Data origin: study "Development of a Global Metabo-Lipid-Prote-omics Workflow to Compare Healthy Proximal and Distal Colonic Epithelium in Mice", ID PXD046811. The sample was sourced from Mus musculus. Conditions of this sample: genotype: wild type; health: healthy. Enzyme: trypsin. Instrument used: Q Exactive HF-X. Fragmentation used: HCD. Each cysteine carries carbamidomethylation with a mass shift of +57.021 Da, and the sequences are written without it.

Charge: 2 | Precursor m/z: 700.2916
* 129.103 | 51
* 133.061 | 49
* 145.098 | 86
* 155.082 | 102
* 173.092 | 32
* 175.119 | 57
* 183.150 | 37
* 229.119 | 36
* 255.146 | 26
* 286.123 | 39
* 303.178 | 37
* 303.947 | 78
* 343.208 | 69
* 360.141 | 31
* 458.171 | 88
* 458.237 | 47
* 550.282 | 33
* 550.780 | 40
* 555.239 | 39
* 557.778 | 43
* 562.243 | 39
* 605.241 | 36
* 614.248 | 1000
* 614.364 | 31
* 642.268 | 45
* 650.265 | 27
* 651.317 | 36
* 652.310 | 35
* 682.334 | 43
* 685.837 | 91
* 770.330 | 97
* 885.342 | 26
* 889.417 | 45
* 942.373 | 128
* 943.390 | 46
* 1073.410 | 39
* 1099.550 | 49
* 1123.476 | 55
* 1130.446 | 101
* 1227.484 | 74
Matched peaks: 175.119 (y1 +R) | 555.239 (y4 +GCY) | 642.268 (y5 +S) | 770.330 (y6 +Q) | 885.342 (y7 +D) | 942.373 (y8 +G) | 1073.410 (y9 +M) | 1130.446 (y10 +G) | 1227.484 (y11 +P) | 614.248 (y11++) | 173.092 (b2 +TA) | 605.241 (y11-H2O++) | 155.082 (b2-H2O) | 145.098 (a2) | 286.123 (PGM internal) | 458.171 (PGMGD internal)
Interpretation: TAPGMGDQSGCYR
Estimated probability: 99%
Chemical formula: C55H86N18O21S2
Monoisotopic mass: 1398.5656 Da
Mass error: +2.2 ppm
Intensity explained: 65%
Backbone bonds with an ion: 9 of 12
Residues whose order the peaks leave open: T1-A2, G10-Y12